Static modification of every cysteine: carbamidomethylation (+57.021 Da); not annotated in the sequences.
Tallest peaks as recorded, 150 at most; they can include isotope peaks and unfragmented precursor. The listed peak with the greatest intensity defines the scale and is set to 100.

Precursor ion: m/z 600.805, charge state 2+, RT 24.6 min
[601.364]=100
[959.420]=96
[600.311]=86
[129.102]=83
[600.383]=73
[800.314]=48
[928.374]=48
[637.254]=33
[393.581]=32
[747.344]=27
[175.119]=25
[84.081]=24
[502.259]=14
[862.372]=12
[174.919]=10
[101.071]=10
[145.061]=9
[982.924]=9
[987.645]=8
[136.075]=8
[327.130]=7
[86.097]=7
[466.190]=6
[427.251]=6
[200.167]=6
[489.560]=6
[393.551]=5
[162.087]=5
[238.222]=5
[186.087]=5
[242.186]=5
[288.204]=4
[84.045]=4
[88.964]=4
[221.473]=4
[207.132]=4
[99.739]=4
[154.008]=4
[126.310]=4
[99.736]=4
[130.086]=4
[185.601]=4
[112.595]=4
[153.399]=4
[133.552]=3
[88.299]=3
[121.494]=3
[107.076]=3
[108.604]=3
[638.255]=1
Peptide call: LKPDNMPTER
Confidence in the match: 0.99
Chemical formula: C50H85N15O17S
Theoretical neutral mass: 1199.5969 Da
Cleavages seen: 5 of 9
Measured neutral mass: 1199.595 Da
Interpreted peaks: y8 at 959.420, y6 at 747.344, y1 at 175.119, immonium K-NH3 at 84.081, y4 at 502.259, y7 at 862.372, internal PDN at 327.130, immonium L/I at 86.097, b2 at 242.186, immonium E-H2O at 84.045
Looks chimeric with: SGQGAYGNMCR [z=2] - b2 at 145.061, y3 at 466.190, y5 at 637.254, y6 at 800.314, y8 at 928.374

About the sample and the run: Taxon: Schistosoma mansoni. Cleaved with trypsin. The mass spectrometer used for acquisition was Q Exactive HF.